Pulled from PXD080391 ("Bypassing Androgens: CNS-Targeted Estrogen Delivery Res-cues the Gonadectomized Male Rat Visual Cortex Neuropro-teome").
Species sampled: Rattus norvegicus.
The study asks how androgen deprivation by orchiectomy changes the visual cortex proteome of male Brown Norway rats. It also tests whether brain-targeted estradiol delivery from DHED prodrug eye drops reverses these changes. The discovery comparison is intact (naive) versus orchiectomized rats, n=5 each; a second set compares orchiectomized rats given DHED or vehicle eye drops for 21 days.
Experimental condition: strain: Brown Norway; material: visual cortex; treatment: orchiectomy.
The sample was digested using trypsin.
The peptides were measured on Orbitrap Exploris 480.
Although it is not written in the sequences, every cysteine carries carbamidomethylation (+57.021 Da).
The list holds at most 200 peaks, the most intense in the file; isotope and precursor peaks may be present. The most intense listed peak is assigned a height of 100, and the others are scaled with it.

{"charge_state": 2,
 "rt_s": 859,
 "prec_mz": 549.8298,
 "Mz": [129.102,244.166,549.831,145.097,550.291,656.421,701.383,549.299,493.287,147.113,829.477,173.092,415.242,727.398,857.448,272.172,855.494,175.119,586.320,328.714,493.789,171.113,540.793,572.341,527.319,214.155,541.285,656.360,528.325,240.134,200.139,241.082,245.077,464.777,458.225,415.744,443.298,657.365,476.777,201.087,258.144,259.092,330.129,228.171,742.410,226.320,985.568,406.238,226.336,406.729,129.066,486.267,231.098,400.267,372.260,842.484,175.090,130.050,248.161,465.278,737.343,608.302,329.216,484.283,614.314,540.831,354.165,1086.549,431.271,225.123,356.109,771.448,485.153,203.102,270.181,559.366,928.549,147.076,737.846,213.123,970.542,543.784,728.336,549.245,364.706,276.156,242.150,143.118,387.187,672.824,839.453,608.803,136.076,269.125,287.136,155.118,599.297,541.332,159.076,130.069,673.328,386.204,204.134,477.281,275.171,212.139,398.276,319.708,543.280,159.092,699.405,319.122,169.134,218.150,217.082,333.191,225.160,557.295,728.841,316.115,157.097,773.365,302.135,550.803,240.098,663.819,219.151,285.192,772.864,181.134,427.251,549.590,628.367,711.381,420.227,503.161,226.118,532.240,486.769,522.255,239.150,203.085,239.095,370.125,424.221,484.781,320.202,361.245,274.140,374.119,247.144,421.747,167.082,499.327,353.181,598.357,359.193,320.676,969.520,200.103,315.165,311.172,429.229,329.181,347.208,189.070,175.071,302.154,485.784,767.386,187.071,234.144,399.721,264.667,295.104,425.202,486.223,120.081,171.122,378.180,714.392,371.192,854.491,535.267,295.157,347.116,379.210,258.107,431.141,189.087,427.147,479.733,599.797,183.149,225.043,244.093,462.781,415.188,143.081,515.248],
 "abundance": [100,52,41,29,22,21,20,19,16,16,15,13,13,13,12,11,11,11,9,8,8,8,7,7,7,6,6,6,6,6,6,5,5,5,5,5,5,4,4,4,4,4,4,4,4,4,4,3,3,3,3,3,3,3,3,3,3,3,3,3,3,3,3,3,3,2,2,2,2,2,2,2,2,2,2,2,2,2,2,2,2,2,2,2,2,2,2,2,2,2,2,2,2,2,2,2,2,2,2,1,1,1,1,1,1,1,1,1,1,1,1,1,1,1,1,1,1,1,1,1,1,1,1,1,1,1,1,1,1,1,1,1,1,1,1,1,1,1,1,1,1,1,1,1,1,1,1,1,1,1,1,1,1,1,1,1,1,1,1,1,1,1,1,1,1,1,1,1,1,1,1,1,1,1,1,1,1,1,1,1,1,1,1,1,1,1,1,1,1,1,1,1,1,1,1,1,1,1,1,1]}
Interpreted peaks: 129.102: y1-H2O, 143.118: a2, 147.113: y1, 171.113: b2, 244.166: y2, 270.181: b3, 285.192: internal GVK, 311.172: internal EAK-H2O, 329.181: internal EAK, 330.129: internal EEA, 372.260: y3, 387.187: internal KEE, 398.276: b4, 406.238: y7-H2O²⁺, 406.729: y7-NH3²⁺, 415.242: y7²⁺, 415.744: y7²⁺ isotope, 443.298: y4, 458.225: internal KEEA, 464.777: y8²⁺, 465.278: y8²⁺ isotope, 476.777: b9²⁺, 477.281: b9²⁺ isotope, 484.283: y9-H2O²⁺, 484.781: y9-H2O²⁺ isotope, 493.287: y9²⁺, 493.789: y9²⁺ isotope, 499.327: a5, 527.319: b5, 549.831: precursor²⁺, 572.341: y5, 628.367: a6, 656.360: b6, 657.365: b6 isotope, 699.405: a7, 701.383: y6, 727.398: b7, 829.477: y7, 855.494: b8, 928.549: y8, 985.568: y9
First choice: LGVKEEAKPK
Conf.: confident
Other contenders: none
Precursor mass error: +0.5 ppm
Share of listed intensity explained: 50%
Species: Rattus norvegicus
Stretches of unproven order: none
Probable second peptide in the scan: TAEEEDEADPKRQK (3+, m/z 549.26): 173.092: b2, 275.171: y2, 302.135: b3, 431.271: y3, 559.366: y4, 656.421: y5, 771.448: y6, 842.484: y7, 1086.549: y9